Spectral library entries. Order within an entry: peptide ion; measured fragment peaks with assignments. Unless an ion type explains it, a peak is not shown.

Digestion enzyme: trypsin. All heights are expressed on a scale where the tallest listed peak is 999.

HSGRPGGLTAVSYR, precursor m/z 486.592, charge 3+
110.071: 999 "imm. H"
136.075: 130 "imm. Y"
143.118: 196 "internal-GL-CO"
158.092: 42 "y1-NH3"
159.112: 55 "internal-VS-CO"
171.112: 67 "internal-GL"
175.118: 249 "y1"
187.107: 56 "internal-VS"
225.097: 77 "b2"
301.161: 41 "internal-SGR"
425.213: 61 "y3"
467.746: 69 "b10(2+)"
480.588: 197 "p-H2O(3+)"
524.282: 68 "y4"
551.788: 46 "b12-H2O(2+)"
595.319: 98 "y5"
617.336: 183 "y12(2+)"
651.846: 38 "y13-H2O(2+)"
652.346: 42 "y13-NH3(2+)"
660.853: 835 "y13(2+)"
696.369: 67 "y6"
1020.544: 108 "y10"
Posterior probability: 0.99

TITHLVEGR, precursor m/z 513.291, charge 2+
110.071: 300 "imm. H"
158.092: 39 "y1-NH3"
175.119: 138 "y1"
187.144: 999 "a2"
211.118: 59 "internal-TH-CO"
215.139: 234 "b2"
221.103: 37 "internal-TH-H2O"
223.155: 54 "internal-HL-CO"
232.140: 289 "y2"
239.113: 297 "internal-TH"
251.150: 90 "internal-HL"
352.197: 135 "internal-ITH"
355.700: 446 "y6(2+)"
361.182: 112 "y3"
397.218: 42 "y7-H2O(2+)"
406.223: 387 "y7(2+)"
425.247: 35 "a4"
435.233: 44 "b4-H2O"
451.266: 34 "internal-THLV"
453.245: 68 "b4"
460.250: 457 "y4"
504.284: 64 "p-H2O(2+)"
566.329: 46 "b5"
573.334: 793 "y5"
710.393: 396 "y6"
811.440: 722 "y7"
Posterior probability: 0.99

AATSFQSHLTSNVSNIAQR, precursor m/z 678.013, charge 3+
115.086: 474 "a2"
120.081: 315 "imm. F"
143.081: 345 "b2"
175.118: 474 "y1"
374.214: 333 "y3"
601.340: 326 "y5"
688.371: 999 "y6"
787.440: 192 "y7"
945.471: 211 "y17(2+)"
988.513: 299 "y9"
1089.560: 434 "y10"
1202.648: 197 "y11"
Posterior probability: 0.99

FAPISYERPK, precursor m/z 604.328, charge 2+
120.081: 313 "imm. F"
129.102: 171 "y1-H2O"
130.086: 39 "y1-NH3"
136.075: 84 "imm. Y"
141.102: 63 "internal-AP-CO"
147.112: 64 "y1"
169.096: 46 "internal-AP"
173.127: 34 "internal-IS-CO"
183.149: 599 "internal-PI-CO"
191.117: 163 "a2"
201.122: 35 "internal-IS"
211.143: 193 "internal-PI"
219.112: 73 "b2"
298.175: 76 "internal-PIS"
316.163: 36 "b3"
400.264: 44 "y3"
446.744: 40 "y7(2+)"
486.266: 40 "y8-H2O(2+)"
495.273: 391 "y8(2+)"
529.308: 59 "y4"
530.794: 59 "y9(2+)"
536.241: 33 "internal-SYER"
692.370: 127 "y5"
762.374: 33 "y6-NH3"
779.403: 999 "y6"
892.487: 224 "y7"
989.539: 298 "y8"
Posterior probability: 0.99